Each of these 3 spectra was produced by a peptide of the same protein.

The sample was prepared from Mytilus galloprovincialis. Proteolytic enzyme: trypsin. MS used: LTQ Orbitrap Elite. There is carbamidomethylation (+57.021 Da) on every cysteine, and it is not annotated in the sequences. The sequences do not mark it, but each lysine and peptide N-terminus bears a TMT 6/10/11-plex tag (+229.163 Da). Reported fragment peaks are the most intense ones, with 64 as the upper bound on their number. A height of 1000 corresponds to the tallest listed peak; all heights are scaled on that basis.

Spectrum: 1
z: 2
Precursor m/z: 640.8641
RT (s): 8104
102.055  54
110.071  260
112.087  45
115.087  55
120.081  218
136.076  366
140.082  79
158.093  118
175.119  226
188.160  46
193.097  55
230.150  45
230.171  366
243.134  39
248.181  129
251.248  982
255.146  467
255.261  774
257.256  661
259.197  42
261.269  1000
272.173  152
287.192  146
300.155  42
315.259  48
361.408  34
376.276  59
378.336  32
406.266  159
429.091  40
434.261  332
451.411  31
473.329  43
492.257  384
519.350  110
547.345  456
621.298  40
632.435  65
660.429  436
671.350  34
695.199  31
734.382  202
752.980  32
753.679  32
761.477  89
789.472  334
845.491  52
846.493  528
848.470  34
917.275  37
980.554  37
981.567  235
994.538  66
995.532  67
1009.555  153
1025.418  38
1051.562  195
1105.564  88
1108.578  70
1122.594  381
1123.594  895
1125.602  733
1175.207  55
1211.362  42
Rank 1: GFILEGYPR 99%
Fragment assignments: b_6+ = 846.493; y_2-NH3+ = 255.146; b_3+ = 547.345; b_4+ = 660.429; y_4+ = 492.257; cleaved tag = 230.171; immonium Y = 136.076; b_5+ = 789.472; b_2+ = 434.261; a_7+ = 981.567; y_1+ = 175.119; immonium F = 120.081; y_6+ = 734.382; a_2+ = 406.266; b_7+ = 1009.555; y_2+ = 272.173; b_1+ = 287.192; y_1-NH3+ = 158.093; a_3+ = 519.350; a_5+ = 761.477; y_8+ = 994.538; a_4+ = 632.435; immonium E = 102.055; immonium R-NH3 = 112.087; int LEG = 300.155; a_1+ = 259.197; y_5+ = 621.298

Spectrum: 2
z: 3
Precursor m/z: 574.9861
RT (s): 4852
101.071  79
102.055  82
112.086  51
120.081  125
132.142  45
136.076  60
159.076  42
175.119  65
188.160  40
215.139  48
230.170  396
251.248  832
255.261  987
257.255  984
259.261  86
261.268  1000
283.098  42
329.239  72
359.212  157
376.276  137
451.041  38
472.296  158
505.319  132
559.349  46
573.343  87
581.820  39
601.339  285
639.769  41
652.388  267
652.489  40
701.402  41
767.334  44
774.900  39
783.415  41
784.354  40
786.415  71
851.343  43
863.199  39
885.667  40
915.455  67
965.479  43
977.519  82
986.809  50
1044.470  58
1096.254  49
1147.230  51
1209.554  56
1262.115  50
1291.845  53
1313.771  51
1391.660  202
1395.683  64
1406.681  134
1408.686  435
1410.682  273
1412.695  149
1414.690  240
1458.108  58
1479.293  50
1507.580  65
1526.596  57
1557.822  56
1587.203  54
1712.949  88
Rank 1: ELEQGERFEK 99%
Fragment assignments: cleaved tag = 230.170; b_3+ = 601.339; y_3+ = 652.388; b_2+ = 472.296; b_1+ = 359.212; y_1+ = 376.276; y_2+ = 505.319; immonium F = 120.081; a_3+ = 573.343; y_6-NH3+ = 977.519; immonium E = 102.055; immonium Q = 101.071; b_5+ = 786.415; b_6+ = 915.455; immonium R-NH3 = 112.086

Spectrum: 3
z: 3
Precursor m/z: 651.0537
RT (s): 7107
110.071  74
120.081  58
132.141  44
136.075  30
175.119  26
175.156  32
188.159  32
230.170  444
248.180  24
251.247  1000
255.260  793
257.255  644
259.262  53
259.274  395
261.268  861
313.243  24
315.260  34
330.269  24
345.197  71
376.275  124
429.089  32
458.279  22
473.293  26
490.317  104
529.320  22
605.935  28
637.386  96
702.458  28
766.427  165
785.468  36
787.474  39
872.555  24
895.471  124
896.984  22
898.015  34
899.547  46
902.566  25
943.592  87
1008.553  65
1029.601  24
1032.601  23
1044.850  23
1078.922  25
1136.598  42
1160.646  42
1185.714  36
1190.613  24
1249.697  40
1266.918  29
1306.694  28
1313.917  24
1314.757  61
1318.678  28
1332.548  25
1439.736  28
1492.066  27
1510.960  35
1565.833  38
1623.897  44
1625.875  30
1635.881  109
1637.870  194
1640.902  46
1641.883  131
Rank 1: DKLQLEEFNK 99%
Fragment assignments: cleaved tag = 230.170; y_4+ = 766.427; y_5+ = 895.471; y_1+ = 376.275; y_2+ = 490.317; y_3+ = 637.386; b_4+ = 943.592; b_1+ = 345.197; y_6+ = 1008.553; b_7+ = 1314.757; immonium F = 120.081; y_7+ = 1136.598; y_8+ = 1249.697; b_6+ = 1185.714; b_2+ = 702.458; y_2-NH3+ = 473.293

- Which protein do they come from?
  adenylate kinase (MGAL_10B065799, A0A8B6BEU5).

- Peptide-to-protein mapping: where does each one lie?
  GFILEGYPR (271-279), DKLQLEEFNK (540-549), ELEQGERFEK (985-994).

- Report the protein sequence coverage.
  3% coverage, from 29 of 1080 residues.